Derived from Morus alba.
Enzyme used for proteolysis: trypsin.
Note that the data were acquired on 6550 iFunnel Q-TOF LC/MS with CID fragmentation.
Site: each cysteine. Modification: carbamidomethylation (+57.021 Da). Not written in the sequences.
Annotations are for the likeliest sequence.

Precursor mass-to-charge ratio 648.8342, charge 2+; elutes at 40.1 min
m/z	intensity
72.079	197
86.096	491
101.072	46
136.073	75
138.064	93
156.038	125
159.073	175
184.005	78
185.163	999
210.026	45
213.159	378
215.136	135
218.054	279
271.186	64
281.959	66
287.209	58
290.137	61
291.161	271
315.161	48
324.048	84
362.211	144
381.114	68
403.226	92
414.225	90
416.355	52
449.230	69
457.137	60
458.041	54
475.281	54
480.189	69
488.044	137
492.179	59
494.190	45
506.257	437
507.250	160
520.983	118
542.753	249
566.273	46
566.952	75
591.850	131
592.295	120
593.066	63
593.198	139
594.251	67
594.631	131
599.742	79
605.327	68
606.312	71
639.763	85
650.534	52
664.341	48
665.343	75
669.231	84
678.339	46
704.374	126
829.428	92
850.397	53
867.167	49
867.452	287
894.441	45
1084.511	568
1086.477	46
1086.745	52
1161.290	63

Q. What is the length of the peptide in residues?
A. It contains 13 residues.

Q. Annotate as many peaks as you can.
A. 72.079 immonium V | 86.096 immonium L/I | 136.073 immonium Y | 185.163 a2+ | 213.159 b2+ | 291.161 y3+ | 449.230 y5+ | 480.189 internal VGCY | 506.257 y6+ | 542.753 y11++ | 592.295 y12++ | 605.327 y7+ | 867.452 y9+ | 1084.511 y11+

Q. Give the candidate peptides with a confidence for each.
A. LVGCYVVGSAGSK
Probability: 99%

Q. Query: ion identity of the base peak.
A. The signal at m/z 185.163 is annotated a2+: the first 2 residues (LV), charge 1+, minus CO.

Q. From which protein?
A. NADP-dependent alkenal double bond reductase P2 (L484_020363, W9RN78, Morus notabilis), residues 183 to 195.